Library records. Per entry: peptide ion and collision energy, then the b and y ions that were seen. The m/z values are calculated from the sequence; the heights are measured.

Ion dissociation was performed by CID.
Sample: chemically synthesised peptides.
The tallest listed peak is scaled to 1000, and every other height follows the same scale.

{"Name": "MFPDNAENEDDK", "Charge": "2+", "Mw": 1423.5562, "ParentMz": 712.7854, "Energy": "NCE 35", "mz": [262.140, 279.116, 573.731, 620.252, 647.265, 676.276, 749.295, 820.332, 934.375, 1049.402, 1146.455], "int": [10, 40, 1000, 20, 40, 10, 20, 10, 20, 10, 260], "ann": ["y2", "b2", "y10++", "y5", "y11++", "b6", "y6", "y7", "y8", "y9", "y10"]}

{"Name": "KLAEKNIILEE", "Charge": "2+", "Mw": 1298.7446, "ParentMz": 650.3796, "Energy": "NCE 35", "mz": [242.186, 277.103, 313.223, 390.187, 399.248, 442.266, 455.790, 503.271, 512.332, 570.361, 576.853, 586.332, 616.355, 684.404, 730.398, 797.488, 858.493, 910.572, 987.536, 1023.656, 1058.573, 1152.699, 1171.657], "int": [50, 90, 40, 170, 20, 250, 150, 180, 240, 110, 600, 60, 10, 40, 20, 330, 130, 1000, 80, 880, 320, 60, 280], "ann": ["b2", "y2", "b3", "y3", "b7++", "b4", "b8++", "y4", "b9++", "b5", "b10++", "y10++", "y5", "b6", "y6", "b7", "y7", "b8", "y8", "b9", "y9", "b10", "y10"]}

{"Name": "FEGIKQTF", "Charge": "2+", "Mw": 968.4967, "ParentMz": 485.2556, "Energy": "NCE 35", "mz": [166.086, 267.134, 277.118, 318.689, 334.140, 347.200, 395.193, 402.716, 411.721, 447.224, 523.287, 575.319, 636.372, 693.393, 703.377, 804.425, 822.436], "int": [296, 86, 593, 12, 136, 12, 49, 259, 86, 185, 321, 25, 247, 1000, 111, 506, 49], "ann": ["y1", "y2", "b2", "y5++", "b3", "y6++", "y3", "b7++", "y7++", "b4", "y4", "b5", "y5", "y6", "b6", "b7", "y7"]}

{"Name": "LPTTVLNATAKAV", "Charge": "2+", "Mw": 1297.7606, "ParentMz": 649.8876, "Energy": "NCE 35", "mz": [189.123, 211.144, 312.192, 317.218, 388.255, 413.239, 443.771, 489.303, 494.295, 512.308, 544.819, 555.830, 560.340, 591.348, 593.346, 625.392, 674.383, 739.435, 787.467, 810.472, 886.536, 911.520, 982.557, 987.583, 1088.631, 1110.652, 1181.689, 1185.684], "int": [30, 20, 30, 90, 70, 30, 20, 90, 140, 200, 40, 120, 110, 1000, 300, 190, 200, 50, 370, 60, 120, 70, 320, 120, 160, 200, 30, 10], "ann": ["y2", "b2", "b3", "y3", "y4", "b4", "y9++", "y5", "y10++", "b5", "y11++", "b11++", "y6", "b12++", "y12++", "b6", "y7", "b7", "y8", "b8", "y9", "b9", "b10", "y10", "y11", "b11", "b12", "y12"]}

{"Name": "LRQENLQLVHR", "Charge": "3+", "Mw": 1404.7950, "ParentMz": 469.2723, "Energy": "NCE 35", "mz": [156.593, 175.119, 199.629, 206.127, 262.669, 270.192, 312.178, 321.172, 326.698, 377.714, 383.240, 398.251, 411.246, 440.262, 441.743, 498.285, 524.330, 527.294, 547.819, 568.812, 616.349, 641.337, 646.863, 652.389, 754.421, 765.473, 882.479, 995.563, 1094.632], "int": [20, 110, 20, 40, 90, 40, 280, 130, 60, 380, 130, 170, 750, 90, 280, 150, 1000, 80, 20, 20, 140, 400, 20, 400, 230, 20, 160, 50, 30], "ann": ["y2++", "y1", "b3++", "y3++", "y4++", "b2", "y2", "b5++", "y5++", "b6++", "y6++", "b3", "y3", "y7++", "b7++", "b8++", "y4", "b4", "b9++", "y9++", "b10++", "b5", "y10++", "y5", "b6", "y6", "b7", "b8", "b9"]}

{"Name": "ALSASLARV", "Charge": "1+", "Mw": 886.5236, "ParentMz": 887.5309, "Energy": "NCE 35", "mz": [272.160, 274.187, 343.198, 345.224, 430.230, 458.309, 543.314, 545.341, 614.351, 616.378, 703.410, 770.452, 816.494], "int": [30, 20, 40, 30, 100, 50, 70, 70, 80, 100, 80, 1000, 40], "ann": ["b3", "y2", "b4", "y3", "b5", "y4", "b6", "y5", "b7", "y6", "y7", "b8", "y8"]}